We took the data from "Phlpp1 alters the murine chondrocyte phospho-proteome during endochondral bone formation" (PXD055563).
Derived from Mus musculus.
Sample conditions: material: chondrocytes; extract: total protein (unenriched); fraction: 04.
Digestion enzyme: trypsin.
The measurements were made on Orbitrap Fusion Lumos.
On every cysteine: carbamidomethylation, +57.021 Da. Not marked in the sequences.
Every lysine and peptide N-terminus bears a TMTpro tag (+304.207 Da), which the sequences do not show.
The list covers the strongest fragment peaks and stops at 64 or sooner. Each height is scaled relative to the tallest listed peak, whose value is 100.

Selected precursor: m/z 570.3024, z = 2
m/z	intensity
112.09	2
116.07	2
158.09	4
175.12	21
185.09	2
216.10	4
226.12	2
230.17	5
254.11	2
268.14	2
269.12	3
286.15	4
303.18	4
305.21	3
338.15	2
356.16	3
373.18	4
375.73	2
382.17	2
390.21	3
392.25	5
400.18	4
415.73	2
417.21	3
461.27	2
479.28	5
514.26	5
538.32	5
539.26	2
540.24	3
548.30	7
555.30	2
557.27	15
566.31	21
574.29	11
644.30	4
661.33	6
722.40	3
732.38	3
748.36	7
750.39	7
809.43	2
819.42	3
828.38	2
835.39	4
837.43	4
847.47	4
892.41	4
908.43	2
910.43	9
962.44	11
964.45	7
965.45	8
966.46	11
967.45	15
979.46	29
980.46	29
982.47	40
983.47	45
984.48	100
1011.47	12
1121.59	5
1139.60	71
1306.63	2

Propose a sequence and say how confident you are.
SSSPSSQR [secure, 99%]

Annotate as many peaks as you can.
m/z 1139.60: parent
m/z 175.12: y1
m/z 566.31: b3
m/z 557.27: y5-NH3
m/z 574.29: y5
m/z 750.39: b5
m/z 548.30: b3-H2O
m/z 748.36: y7
m/z 661.33: y6
m/z 392.25: b1
m/z 479.28: b2
m/z 538.32: a3
m/z 373.18: y3-NH3
m/z 158.09: y1-NH3
m/z 286.15: y2-NH3
m/z 303.18: y2
m/z 400.18: internal-PSSQ
m/z 837.43: b6
m/z 644.30: y6-NH3
m/z 819.42: b6-H2O
m/z 390.21: y3
m/z 732.38: b5-H2O
m/z 722.40: a5
m/z 305.21: tag ion
m/z 809.43: a6
m/z 112.09: R-NH3 immonium
m/z 461.27: b2-H2O

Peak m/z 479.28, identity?
m/z 479.28 is identified as b2, representing the first 2 residues (SS), charge 1+.

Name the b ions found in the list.
b1, b2, b3, b5 and b6.